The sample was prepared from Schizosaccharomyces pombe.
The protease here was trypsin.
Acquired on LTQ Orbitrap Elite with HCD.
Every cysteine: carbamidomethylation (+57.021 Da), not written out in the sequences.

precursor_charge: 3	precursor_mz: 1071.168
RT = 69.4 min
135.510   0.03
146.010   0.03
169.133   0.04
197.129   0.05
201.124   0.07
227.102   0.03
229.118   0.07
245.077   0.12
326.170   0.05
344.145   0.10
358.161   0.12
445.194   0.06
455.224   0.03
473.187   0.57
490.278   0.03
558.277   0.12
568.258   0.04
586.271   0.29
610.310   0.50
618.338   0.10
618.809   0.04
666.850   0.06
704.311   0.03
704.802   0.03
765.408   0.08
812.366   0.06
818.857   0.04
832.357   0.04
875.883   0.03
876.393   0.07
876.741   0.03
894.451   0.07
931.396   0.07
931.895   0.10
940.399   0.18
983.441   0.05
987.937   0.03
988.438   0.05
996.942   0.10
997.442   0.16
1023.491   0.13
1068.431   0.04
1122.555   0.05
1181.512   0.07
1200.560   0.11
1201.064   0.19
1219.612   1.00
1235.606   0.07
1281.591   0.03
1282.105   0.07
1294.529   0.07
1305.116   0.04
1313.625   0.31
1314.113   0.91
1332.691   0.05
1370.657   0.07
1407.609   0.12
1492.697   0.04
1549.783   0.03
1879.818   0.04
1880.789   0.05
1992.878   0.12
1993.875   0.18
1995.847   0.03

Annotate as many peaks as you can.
[(490.278, "y4"), (618.338, "y6 +GA"), (765.408, "y7 +F"), (894.451, "y8 +E"), (1023.491, "y9 +E"), (1122.555, "y10 +V"), (1219.612, "y11 +P"), (610.310, "y11++"), (1332.691, "y12 +I"), (666.850, "y12++"), (1200.560, "y21++"), (1313.625, "y23++ +PE"), (229.118, "b2 +DI"), (344.145, "b3 +D"), (473.187, "b4 +E"), (586.271, "b5 +L"), (812.366, "b7 +PE"), (832.357, "b14++"), (875.883, "b15++ +S"), (940.399, "b16++ +E"), (1992.878, "b17 +I"), (996.942, "b17++"), (568.258, "b5-H2O"), (931.396, "b16-H2O++"), (931.895, "b16-NH3++"), (987.937, "b17-H2O++"), (988.438, "b17-NH3++"), (201.124, "a2"), (445.194, "a4"), (558.277, "a5"), (169.133, "internal-PV-CO"), (197.129, "internal-PV"), (227.102, "internal-PE"), (245.077, "internal-DE"), (326.170, "internal-PVE"), (358.161, "internal-IDE"), (997.442, "b17++ isotope"), (1201.064, "y21++ isotope"), (1993.875, "b17 isotope")]

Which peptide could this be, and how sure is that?
DIDELPEPSNM(ox)KDYSEIPVEEFGAAMLR [almost certain, 98%]

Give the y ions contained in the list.
y4, y6, y7, y8, y9, y10, y11, y12, y21 and y23.

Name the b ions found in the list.
b2, b3, b4, b5, b7, b14, b15, b16 and b17.

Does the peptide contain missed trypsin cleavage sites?
1 missed: after K12.

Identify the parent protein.
Pre-mRNA-splicing factor cwf28 (cwf28, O43031), residues 175 to 202.